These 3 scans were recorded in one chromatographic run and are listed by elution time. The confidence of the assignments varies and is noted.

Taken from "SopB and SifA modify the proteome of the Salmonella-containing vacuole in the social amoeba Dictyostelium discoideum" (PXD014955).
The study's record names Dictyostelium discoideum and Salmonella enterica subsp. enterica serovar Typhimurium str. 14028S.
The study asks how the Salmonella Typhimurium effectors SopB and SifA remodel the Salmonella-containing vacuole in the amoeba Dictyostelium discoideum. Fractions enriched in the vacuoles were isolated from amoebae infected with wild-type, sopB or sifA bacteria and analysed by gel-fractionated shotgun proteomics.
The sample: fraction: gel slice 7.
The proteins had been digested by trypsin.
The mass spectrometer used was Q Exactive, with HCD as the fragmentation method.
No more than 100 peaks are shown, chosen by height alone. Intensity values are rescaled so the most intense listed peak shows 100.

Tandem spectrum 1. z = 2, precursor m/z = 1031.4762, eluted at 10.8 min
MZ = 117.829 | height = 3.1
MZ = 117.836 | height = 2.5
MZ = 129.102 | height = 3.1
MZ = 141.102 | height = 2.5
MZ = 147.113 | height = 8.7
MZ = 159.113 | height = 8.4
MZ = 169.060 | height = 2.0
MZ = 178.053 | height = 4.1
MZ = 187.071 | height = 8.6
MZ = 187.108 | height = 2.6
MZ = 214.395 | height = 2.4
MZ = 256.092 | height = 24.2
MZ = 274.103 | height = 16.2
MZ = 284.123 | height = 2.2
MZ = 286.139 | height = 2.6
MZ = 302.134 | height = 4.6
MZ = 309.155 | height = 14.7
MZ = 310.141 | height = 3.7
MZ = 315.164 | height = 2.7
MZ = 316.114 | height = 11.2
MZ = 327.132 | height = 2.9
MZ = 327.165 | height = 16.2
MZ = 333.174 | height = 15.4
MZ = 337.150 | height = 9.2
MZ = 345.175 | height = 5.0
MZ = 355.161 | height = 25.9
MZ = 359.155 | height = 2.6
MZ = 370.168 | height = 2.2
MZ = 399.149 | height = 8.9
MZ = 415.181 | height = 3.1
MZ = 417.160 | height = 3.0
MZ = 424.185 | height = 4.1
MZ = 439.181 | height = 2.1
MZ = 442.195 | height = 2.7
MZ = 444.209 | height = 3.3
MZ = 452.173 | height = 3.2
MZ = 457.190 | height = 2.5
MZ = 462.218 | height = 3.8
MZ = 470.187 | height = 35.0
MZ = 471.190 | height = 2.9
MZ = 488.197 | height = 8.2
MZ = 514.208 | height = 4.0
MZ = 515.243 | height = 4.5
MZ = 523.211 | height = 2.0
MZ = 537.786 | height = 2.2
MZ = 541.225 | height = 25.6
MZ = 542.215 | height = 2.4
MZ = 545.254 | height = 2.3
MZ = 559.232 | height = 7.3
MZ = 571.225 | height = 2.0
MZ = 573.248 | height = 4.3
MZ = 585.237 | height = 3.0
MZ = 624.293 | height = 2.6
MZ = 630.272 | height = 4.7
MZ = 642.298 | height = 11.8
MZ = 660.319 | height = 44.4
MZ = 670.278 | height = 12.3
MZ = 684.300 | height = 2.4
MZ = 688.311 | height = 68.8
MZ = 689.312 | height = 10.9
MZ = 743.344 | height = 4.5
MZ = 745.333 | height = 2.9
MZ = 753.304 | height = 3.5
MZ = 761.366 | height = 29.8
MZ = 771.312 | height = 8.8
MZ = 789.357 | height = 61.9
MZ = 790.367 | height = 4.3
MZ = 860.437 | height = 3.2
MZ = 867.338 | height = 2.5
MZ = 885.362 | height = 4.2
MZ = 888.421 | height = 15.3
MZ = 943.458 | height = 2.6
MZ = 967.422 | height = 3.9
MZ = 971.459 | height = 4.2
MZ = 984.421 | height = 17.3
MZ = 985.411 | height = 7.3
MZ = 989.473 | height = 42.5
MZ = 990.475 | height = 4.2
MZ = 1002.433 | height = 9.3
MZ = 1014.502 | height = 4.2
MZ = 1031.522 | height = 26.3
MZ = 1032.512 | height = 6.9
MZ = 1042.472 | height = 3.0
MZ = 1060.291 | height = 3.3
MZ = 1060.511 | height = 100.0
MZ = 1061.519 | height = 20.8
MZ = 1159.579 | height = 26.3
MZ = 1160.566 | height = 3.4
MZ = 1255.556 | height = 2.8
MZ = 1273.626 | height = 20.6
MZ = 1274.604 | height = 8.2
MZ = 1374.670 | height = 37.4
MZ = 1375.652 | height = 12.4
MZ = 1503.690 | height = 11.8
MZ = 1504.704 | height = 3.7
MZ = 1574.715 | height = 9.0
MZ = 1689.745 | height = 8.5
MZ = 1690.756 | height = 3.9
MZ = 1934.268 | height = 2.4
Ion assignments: {"147.11": "y1+ +K", "333.17": "y3+ +GE", "462.22": "y4+ +E", "660.32": "y6+ +PT", "789.36": "y7+ +T[Formyl]", "888.42": "y8+ +V", "989.47": "y9+ +T", "1060.51": "y10+ +A", "1159.58": "y11+ +V", "1273.63": "y12+ +N", "1374.67": "y13+ +T", "187.07": "b2+ +EG", "274.10": "b3+ +S", "488.20": "b5+ +VD", "559.23": "b6+ +A", "1002.43": "b10+", "129.10": "y1-H2O+", "315.16": "y3-H2O+", "444.21": "y4-H2O+", "545.25": "y5-H2O+", "642.30": "y6-H2O+", "971.46": "y9-H2O+", "743.34": "y14-H2O++", "169.06": "b2-H2O+", "256.09": "b3-H2O+", "355.16": "b4-H2O+", "470.19": "b5-H2O+", "541.23": "b6-H2O+", "771.31": "b8-H2O+", "885.36": "b9-H2O+", "984.42": "b10-H2O+", "985.41": "b10-NH3+", "159.11": "SV-CO internal", "187.11": "SV internal", "284.12": "SVD-H2O internal", "286.14": "VDA internal", "302.13": "SVD internal", "316.11": "DAE internal", "359.16": "GSVD internal", "415.18": "VDAE internal", "417.16": "DAET internal", "457.19": "T[Formyl]PTE internal", "514.21": "PTEGE internal", "471.19": "b5-H2O+ isotope", "790.37": "y7+ isotope", "990.48": "y9+ isotope", "1061.52": "y10+ isotope"}
Best candidate: EGSVDAETNVATVT[Formyl]PTEGEK
Confidence in the match: likely, 65%
Lower-ranked matches: EGSVDAETNVAT[Formyl]VTPTEGEK, long shot, 15%; EGSVDAETNVATVTPT[Formyl]EGEK, long shot, 10%
Taxon: Dictyostelium discoideum

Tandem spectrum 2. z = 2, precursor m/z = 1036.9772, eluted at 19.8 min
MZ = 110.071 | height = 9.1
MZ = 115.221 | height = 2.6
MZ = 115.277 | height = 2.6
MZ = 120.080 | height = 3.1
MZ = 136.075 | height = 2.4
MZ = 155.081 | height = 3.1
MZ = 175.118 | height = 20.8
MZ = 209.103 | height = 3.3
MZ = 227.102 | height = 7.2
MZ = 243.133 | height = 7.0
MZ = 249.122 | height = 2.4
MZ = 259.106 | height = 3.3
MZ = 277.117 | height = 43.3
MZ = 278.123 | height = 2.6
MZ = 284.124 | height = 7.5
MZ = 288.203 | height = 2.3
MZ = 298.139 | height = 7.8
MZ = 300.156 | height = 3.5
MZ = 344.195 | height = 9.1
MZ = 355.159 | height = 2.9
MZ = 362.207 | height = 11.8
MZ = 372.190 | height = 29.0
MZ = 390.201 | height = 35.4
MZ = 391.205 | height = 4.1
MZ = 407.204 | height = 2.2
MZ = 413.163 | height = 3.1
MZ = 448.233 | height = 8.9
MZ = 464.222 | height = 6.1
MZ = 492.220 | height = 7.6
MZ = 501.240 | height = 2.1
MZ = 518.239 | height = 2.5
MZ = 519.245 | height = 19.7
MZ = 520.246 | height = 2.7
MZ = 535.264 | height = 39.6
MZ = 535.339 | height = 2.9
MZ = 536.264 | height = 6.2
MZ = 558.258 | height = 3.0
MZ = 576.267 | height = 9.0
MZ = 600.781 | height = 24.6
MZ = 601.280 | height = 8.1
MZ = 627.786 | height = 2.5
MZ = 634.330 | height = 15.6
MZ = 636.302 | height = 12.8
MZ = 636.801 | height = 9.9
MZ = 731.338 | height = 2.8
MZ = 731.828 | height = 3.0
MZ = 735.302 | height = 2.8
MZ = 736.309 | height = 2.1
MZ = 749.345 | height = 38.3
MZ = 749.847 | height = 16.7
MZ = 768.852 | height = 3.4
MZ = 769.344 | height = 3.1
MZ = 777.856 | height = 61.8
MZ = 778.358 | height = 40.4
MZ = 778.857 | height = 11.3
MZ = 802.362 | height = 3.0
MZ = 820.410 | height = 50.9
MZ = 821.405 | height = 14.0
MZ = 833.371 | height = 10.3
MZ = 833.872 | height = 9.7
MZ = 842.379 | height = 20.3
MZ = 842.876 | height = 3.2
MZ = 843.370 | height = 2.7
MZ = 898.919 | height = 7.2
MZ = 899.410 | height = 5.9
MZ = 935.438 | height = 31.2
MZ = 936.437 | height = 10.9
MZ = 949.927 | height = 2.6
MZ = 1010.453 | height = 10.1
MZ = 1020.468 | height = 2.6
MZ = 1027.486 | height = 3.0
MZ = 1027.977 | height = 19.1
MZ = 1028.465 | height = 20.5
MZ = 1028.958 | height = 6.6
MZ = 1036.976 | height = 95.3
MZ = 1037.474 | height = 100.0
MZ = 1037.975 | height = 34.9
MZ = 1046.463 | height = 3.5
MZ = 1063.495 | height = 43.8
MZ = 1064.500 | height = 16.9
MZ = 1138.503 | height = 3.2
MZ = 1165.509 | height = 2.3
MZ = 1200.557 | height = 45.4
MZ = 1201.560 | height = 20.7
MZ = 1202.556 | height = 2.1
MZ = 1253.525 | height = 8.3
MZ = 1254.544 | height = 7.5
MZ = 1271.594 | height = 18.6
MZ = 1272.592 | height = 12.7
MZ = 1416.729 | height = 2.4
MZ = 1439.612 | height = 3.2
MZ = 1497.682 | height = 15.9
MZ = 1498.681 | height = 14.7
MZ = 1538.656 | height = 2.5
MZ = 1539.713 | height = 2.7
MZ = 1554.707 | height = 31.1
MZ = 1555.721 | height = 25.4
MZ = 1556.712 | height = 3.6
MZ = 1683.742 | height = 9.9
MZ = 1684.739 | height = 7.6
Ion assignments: {"175.12": "y1+ +R", "288.20": "y2+ +I", "448.23": "y3+ +C[Carbamidomethyl]", "535.26": "y4+ +S", "634.33": "y5+ +V", "820.41": "y6+ +W", "935.44": "y7+ +D", "1063.50": "y8+ +Q", "1200.56": "y9+ +H", "600.78": "y9++", "1271.59": "y10+ +A", "636.30": "y10++", "1497.68": "y12+ +PE", "749.35": "y12++", "1554.71": "y13+ +G", "777.86": "y13++", "1683.74": "y14+ +E", "842.38": "y14++", "898.92": "y15++ +L", "277.12": "b2+ +[Formyl]-FT", "390.20": "b3+ +L", "519.25": "b4+ +E", "576.27": "b5+ +G", "802.36": "b7+ +PE", "1010.45": "b9+ +AH", "1138.50": "b10+ +Q", "1253.53": "b11+ +D", "1439.61": "b12+ +W", "949.93": "b16++", "518.24": "y4-NH3+", "1046.46": "y8-NH3+", "627.79": "y10-NH3++", "768.85": "y13-H2O++", "769.34": "y13-NH3++", "833.37": "y14-H2O++", "259.11": "b2-H2O+", "372.19": "b3-H2O+", "558.26": "b5-H2O+", "249.12": "a2+", "362.21": "a3+", "1027.98": "p-H2O++", "1028.47": "p-NH3++", "1036.98": "p++", "155.08": "GP internal", "209.10": "AH internal", "227.10": "PE internal", "243.13": "LE internal", "284.12": "EGP internal", "298.14": "PEA internal", "300.16": "LEG internal", "355.16": "GPEA internal", "413.16": "EGPE internal", "110.07": "immonium H", "120.08": "immonium F", "278.12": "b2+ isotope", "391.21": "b3+ isotope", "520.25": "b4+ isotope", "536.26": "y4+ isotope", "601.28": "y9++ isotope", "636.80": "y10++ isotope", "749.85": "y12++ isotope", "778.36": "y13++ isotope", "778.86": "y13++ 2nd isotope", "833.87": "y14-H2O++ isotope", "842.88": "y14++ isotope", "843.37": "y14++ 2nd isotope", "936.44": "y7+ isotope", "1028.96": "p-NH3++ isotope", "1037.47": "p++ isotope", "1037.98": "p++ 2nd isotope", "1064.50": "y8+ isotope", "1201.56": "y9+ isotope", "1202.56": "y9+ 2nd isotope", "1272.59": "y10+ isotope", "1498.68": "y12+ isotope", "1555.72": "y13+ isotope", "1556.71": "y13+ 2nd isotope", "1684.74": "y14+ isotope"}
Best candidate: [Formyl]-FTLEGPEAHQDWVSC[Carbamidomethyl]IR
Confidence in the match: toss-up, 55%
Lower-ranked matches: FT[Formyl]LEGPEAHQDWVSC[Carbamidomethyl]IR, long shot, 30%; something unlisted, long shot, 15%
Taxon: Dictyostelium discoideum

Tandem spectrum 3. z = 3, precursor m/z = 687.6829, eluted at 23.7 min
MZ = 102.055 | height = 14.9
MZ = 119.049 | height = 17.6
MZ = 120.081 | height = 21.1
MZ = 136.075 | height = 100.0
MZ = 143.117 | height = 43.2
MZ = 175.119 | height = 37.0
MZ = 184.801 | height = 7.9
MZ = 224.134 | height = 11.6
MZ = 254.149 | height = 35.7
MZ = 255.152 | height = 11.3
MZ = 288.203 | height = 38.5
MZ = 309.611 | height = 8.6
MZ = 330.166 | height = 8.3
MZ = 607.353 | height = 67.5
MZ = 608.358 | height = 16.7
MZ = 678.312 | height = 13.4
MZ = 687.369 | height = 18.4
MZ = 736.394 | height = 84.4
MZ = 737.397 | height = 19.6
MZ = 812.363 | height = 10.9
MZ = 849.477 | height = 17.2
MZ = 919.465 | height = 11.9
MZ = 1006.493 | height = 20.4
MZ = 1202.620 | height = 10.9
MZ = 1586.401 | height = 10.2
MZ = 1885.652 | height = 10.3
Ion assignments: {"175.12": "y1+ +R", "607.35": "y5+", "736.39": "y6+ +E", "849.48": "y7+ +L", "678.31": "b6+", "919.47": "b9+ +VAA", "330.17": "LES internal", "102.06": "immonium E", "120.08": "immonium F", "136.08": "immonium Y", "608.36": "y5+ isotope", "737.40": "y6+ isotope"}
Best candidate: LSQGEYVAAEYLESVFVR with an M+1 precursor
Confidence in the match: very likely, 90%
Lower-ranked matches: none in contention
Taxon: Dictyostelium discoideum
Residues whose order the peaks leave open: L1-Y6, V7-A9, E10-Y11, S14-V17